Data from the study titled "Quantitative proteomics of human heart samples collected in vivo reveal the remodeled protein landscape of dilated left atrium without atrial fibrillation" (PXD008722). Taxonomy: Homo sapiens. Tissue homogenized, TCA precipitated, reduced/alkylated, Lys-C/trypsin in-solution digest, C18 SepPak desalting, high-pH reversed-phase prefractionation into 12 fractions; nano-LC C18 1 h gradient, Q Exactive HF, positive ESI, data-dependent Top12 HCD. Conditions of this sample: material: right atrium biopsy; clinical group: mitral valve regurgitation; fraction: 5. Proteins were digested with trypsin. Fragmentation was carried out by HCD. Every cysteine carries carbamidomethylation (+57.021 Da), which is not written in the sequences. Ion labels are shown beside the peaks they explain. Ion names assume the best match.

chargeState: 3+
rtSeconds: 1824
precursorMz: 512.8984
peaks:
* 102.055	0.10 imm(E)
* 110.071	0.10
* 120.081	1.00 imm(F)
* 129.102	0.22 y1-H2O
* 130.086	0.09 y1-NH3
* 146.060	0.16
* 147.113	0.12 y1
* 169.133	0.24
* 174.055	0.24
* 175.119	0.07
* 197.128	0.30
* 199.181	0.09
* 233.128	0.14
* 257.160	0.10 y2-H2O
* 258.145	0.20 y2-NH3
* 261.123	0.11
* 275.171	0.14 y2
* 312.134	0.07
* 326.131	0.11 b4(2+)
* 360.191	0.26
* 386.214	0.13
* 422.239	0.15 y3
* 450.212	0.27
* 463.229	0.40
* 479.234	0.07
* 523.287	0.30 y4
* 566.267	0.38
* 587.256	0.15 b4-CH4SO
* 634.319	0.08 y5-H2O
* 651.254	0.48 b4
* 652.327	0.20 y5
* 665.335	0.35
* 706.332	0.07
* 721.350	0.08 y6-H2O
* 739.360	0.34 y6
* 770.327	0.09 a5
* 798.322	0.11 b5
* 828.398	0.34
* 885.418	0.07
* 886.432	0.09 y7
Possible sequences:
1. M[Oxidation]REW[Dioxidation]FSETFQK, probability 85%
Modifications: oxidation on M1 and dioxidation on W4 | Elemental formula: C68H97N17O22S | Theoretical neutral mass: 1535.6715 Da | Share of listed intensity explained: 52% | Bond coverage: 7 of 10 | From protein: Apolipoprotein C-I (APOC1, P02654) | Protein positions: 64-74 | Organism: Homo sapiens | Neutral mass: 1535.673 Da | Stretches of unproven order: M1-W4